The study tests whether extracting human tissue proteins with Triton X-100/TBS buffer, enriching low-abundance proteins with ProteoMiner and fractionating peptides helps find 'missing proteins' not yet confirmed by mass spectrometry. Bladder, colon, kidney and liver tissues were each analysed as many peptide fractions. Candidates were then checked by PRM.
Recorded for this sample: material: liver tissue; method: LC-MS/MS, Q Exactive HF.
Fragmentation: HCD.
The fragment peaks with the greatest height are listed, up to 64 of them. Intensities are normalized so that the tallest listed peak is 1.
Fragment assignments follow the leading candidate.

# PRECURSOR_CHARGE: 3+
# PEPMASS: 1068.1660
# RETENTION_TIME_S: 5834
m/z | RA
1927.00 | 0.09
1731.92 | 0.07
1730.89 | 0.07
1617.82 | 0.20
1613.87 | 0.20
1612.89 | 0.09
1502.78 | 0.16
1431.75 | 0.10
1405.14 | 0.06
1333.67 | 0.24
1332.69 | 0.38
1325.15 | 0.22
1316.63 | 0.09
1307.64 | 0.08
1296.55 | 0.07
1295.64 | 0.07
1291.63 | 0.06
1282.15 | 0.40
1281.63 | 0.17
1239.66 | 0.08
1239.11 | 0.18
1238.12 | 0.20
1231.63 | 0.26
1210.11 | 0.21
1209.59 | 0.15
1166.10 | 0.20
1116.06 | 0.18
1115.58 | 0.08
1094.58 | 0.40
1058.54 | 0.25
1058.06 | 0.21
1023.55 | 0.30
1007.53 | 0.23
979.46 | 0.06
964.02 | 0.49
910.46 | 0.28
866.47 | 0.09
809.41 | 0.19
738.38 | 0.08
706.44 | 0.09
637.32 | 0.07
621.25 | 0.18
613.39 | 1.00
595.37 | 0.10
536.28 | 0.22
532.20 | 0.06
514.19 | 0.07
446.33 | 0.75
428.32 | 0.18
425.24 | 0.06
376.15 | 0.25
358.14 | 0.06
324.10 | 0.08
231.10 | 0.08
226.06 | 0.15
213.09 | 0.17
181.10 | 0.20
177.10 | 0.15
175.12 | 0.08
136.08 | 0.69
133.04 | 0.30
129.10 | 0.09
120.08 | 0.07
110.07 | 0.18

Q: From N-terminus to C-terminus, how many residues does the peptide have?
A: It contains 30 residues.

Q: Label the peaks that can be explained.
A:
175.12 → y(1) +R
536.28 → y(4) +PYT
637.32 → y(5) +T
738.38 → y(6) +T
809.41 → y(7) +A
910.46 → y(8) +T
1023.55 → y(9) +L
1094.58 → y(10) +A
1231.63 → y(11) +H
1332.69 → y(12) +T
1431.75 → y(13) +V
1502.78 → y(14) +A
1617.82 → y(15) +D
1730.89 → y(16) +I
1927.00 → y(18) +PV
964.02 → y(18)^2
1007.53 → y(19)^2 +S
1058.06 → y(20)^2 +T
1115.58 → y(21)^2 +D
1166.10 → y(22)^2 +T
1209.59 → y(23)^2 +S
1238.12 → y(24)^2 +G
1281.63 → y(25)^2 +S
1325.15 → y(26)^2 +S
231.10 → b(2) +ET
1316.63 → y(26)-17^2
213.09 → b(2)-18
376.15 → b(3)-18
324.10 → internal-YC[Carbamidomethyl]
110.07 → Imm-H
133.04 → Imm-C(cam)
136.08 → Imm-Y
1282.15 → y(25)^2 iso1

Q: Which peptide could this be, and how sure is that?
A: ETYC[Carbamidomethyl]SSGSTDTSPVIDAVTHALTATTPYTR - very strong, 99%

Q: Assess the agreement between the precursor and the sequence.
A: Using the theoretical m/z of 1068.1663, one obtains an error of -0.3 ppm.

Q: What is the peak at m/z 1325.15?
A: The signal at m/z 1325.15 corresponds to y(26)^2, namely the last 26 residues (SSGSTDTSPVIDAVTHALTATTPYTR), charge 2+.

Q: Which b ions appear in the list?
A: b2.

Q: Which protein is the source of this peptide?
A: D-beta-hydroxybutyrate dehydrogenase, mitochondrial (BDH1, Q02338), residues 285 to 314.